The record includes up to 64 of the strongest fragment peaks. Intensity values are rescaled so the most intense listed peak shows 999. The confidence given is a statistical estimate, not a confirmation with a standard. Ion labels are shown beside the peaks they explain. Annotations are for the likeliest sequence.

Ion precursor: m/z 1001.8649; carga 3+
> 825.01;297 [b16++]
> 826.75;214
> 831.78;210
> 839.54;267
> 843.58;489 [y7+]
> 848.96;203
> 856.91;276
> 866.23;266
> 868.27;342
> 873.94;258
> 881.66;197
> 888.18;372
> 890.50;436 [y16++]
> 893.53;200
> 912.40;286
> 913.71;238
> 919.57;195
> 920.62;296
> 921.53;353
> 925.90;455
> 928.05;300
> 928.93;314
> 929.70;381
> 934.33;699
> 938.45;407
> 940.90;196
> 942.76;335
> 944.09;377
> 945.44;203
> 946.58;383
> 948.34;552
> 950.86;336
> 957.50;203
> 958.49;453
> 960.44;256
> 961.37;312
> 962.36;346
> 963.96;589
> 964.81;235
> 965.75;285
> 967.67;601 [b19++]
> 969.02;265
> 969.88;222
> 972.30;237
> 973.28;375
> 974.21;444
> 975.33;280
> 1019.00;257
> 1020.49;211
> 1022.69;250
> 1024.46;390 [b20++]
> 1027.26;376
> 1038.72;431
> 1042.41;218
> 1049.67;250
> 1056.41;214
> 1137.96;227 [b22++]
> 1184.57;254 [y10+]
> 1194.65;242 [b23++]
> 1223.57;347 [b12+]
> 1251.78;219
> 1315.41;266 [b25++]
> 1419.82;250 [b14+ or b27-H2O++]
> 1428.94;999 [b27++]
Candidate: AHVTLGC(+57.02)AADVQPVQTGLDLLDILQQVK with an M+1 precursor 65%
Neutral mass: 3002.573 Da (M+1 peak)

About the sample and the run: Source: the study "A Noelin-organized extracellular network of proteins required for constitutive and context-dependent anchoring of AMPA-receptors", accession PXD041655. Species listed for the study: Mus musculus and Rattus norvegicus. Digestion: trypsin. Which fragmentation method? CID. Fragment masses are of low resolution, good to about 0.5 m/z.